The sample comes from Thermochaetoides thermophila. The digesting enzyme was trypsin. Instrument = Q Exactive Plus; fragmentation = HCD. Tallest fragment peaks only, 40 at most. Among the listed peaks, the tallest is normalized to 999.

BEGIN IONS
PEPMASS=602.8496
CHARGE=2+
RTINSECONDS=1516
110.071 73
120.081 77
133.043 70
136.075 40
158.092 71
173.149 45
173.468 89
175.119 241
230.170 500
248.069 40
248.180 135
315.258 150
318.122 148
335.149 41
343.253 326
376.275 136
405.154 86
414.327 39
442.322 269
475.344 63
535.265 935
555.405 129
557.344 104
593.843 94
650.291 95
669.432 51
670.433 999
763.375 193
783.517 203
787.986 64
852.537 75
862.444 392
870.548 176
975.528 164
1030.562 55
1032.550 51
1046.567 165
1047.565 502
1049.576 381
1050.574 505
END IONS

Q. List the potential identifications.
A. [TMT6plex]-LVIDLSC[Carbamidomethyl]R
How sure: 0.99
Other contenders: n/a

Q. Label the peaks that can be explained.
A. [(133.04, "imm(C(cam))"), (158.09, "y1-NH3"), (175.12, "y1"), (230.17, "cleaved tag"), (248.07, "int(SC[Carbamidomethyl])"), (315.26, "a1"), (318.12, "y2-NH3"), (335.15, "y2"), (343.25, "b1"), (405.15, "y3-NH3"), (414.33, "a2"), (442.32, "b2"), (535.27, "y4"), (555.41, "b3"), (593.84, "precursor-H2O++"), (650.29, "y5"), (670.43, "b4"), (763.38, "y6"), (783.52, "b5"), (852.54, "b6-H2O"), (862.44, "y7"), (870.55, "b6")]